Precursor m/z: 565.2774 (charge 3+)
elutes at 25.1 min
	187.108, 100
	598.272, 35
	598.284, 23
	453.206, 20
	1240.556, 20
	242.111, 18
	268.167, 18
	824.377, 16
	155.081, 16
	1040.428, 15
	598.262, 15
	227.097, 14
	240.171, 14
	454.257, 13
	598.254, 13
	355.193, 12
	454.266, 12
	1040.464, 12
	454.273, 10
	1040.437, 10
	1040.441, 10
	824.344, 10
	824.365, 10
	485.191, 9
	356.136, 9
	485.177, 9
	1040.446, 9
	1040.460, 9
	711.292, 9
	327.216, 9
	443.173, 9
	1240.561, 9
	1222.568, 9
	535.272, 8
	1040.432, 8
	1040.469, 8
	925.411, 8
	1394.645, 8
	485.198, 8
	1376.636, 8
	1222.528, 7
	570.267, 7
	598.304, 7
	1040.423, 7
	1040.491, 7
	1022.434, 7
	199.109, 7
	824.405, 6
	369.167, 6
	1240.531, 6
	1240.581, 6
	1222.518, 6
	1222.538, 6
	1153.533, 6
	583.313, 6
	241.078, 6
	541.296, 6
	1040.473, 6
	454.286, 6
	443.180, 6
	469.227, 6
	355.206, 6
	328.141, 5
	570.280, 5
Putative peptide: LPEEEPETDLSPGLPA
Confidence: almost certain, 99%
Modifications: none | Elemental formula: C74H116N16O29 | Matched intensity: 44% | Bond coverage: 9 of 15 | Measured neutral mass: 1692.810 Da
Fragment matches: y2 (187.11) | y5 (454.27) | y6 (541.30) | b4 (469.23) | b5 (598.27) | b7 (824.37) | b8 (925.41) | b9 (1040.44) | b10 (1153.53) | b11 (1240.56) | b13 (1394.65) | b9-H2O (1022.43) | b11-H2O (1222.54) | b13-H2O (1376.64) | a5 (570.28) | internal-SPG (242.11) | internal-PGL (268.17) | internal-LSPG (355.19) | internal-PETD (443.18) | internal-PEEE (485.19) | internal-PEEEPE (711.29)

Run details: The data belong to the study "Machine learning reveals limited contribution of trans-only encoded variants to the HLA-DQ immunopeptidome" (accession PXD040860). This sample is of Homo sapiens origin. Experimental condition: run type: fraction series; strain: IHW09093; material: HLA-homozygous B lymphoblastoid cells; medium: RPMI with 15% fetal bovine serum and sodium pyruvate; extract: HLA-DQ-bound peptides (SPVL3 antibody affinity eluate); fraction: RP-HPLC fraction 21. The peptides went into the measurement without being digested by a protease. Source instrument: TripleTOF 5600.